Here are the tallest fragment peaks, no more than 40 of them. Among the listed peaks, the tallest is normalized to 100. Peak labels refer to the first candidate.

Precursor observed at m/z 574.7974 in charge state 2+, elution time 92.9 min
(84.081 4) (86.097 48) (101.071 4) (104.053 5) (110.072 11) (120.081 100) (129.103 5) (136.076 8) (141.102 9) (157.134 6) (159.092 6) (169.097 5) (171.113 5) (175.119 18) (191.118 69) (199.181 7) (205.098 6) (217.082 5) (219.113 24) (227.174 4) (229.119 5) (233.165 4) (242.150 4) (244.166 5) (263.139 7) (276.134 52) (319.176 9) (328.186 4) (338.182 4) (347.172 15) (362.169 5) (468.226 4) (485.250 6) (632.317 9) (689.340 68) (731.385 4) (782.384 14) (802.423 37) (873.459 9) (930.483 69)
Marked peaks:
- 175.119: y1+
- 338.182: y2+
- 485.250: y3+
- 632.317: y4+
- 689.340: y5+
- 802.423: y6+
- 873.459: y7+
- 930.483: y8+
- 219.113: b2+
- 276.134: b3+
- 347.172: b4+
- 468.226: y3-NH3+
- 191.118: a2+
- 319.176: a4+
- 171.113: internal IG
- 205.098: internal FG
- 242.150: internal GAI
- 86.097: imm(L/I)
- 120.081: imm(F)
- 136.076: imm(Y)
Sequence: AFGAIGFFYR
P(correct): 0.99
Mods: none; Chemical formula: C58H77N13O12; Calculated mass: 1147.5815 Da; Bond coverage: 8 of 9; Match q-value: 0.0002; Observed mass: 1147.580 Da; Residues whose order the peaks leave open: A1-F2

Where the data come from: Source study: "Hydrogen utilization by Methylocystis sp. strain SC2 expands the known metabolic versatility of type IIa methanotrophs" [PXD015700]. Sampled organism(s): Methylocystis hydrogenophila. Digestion of the proteins employed trypsin. The instrument in this experiment was Q Exactive.